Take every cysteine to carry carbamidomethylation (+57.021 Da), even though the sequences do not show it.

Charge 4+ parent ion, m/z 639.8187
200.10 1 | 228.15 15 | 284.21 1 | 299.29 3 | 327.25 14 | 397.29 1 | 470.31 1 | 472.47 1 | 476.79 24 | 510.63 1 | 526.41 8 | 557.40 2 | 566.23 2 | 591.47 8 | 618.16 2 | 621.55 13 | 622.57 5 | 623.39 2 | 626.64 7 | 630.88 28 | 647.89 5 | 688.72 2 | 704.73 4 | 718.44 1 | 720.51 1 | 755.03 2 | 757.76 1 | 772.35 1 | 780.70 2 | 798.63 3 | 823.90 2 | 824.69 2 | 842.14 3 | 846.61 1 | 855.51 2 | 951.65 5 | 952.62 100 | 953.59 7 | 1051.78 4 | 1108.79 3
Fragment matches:
591.47  y9++
647.89  y10++
704.73  y11++
798.63  y13++
842.14  y14++
688.72  b12++
First choice: TK(+8.01)NDEDYSSTILYNNEK(+8.01)ELQK(+8.01)
Probability: 85%
Alternatives: anything else, 15%
Formula: C90[13C]18H170N22[15N]6O42 | Monoisotopic mass: 2555.2453 Da | Bond coverage: 5 of 20 | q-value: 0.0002 | Organism: Staphylococcus aureus | Residues the ladder does not order: T1-Y7, S9-T10, Y13-K21

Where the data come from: The biological material was derived from Staphylococcus aureus subsp. aureus str. Newman. Sample details: strain: Newman; material: cells; medium: chemically defined medium without methionine; treatment: methionine addition after methionine deprivation; dose: 10 mM methionine. The digest was prepared with trypsin. Fragment m/z values are accurate only to about 0.5.